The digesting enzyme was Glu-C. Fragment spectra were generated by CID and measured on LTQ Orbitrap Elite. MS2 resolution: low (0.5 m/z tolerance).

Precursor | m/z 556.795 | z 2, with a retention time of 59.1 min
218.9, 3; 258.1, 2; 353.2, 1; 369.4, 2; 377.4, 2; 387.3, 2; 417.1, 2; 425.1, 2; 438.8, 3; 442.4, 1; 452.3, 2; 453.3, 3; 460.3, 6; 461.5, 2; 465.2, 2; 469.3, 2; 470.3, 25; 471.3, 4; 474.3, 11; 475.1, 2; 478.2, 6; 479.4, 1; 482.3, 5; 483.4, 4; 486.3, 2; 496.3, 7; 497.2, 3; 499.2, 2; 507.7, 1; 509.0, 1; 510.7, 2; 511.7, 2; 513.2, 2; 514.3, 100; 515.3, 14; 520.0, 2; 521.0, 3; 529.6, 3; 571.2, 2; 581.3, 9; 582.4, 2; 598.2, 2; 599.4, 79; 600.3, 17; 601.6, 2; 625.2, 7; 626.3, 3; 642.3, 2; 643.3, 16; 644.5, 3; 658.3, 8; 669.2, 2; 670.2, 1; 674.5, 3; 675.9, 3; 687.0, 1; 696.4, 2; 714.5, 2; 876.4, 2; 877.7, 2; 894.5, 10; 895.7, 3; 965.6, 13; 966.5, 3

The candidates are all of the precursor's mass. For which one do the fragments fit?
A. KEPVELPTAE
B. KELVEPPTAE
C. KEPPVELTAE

B
How many b and y ions does each candidate match? 7 for A, 11 for B and 6 for C.

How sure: 0.99
Annotated peaks:
m/z 514.3: y5
m/z 599.4: b5
m/z 470.3: b4
m/z 600.3: b5 iso1
m/z 643.3: y6
m/z 515.3: y5 iso1
m/z 965.6: b9
m/z 474.3: b9-H2O++
m/z 894.5: b8
m/z 581.3: b5-H2O
m/z 496.3: y5-H2O
m/z 625.2: y6-H2O
m/z 471.3: b4 iso1
m/z 895.7: b8 iso1
m/z 626.3: y6-H2O iso1
m/z 497.2: y5-H2O iso1
m/z 453.3: b4-NH3
m/z 452.3: b4-H2O
m/z 258.1: b2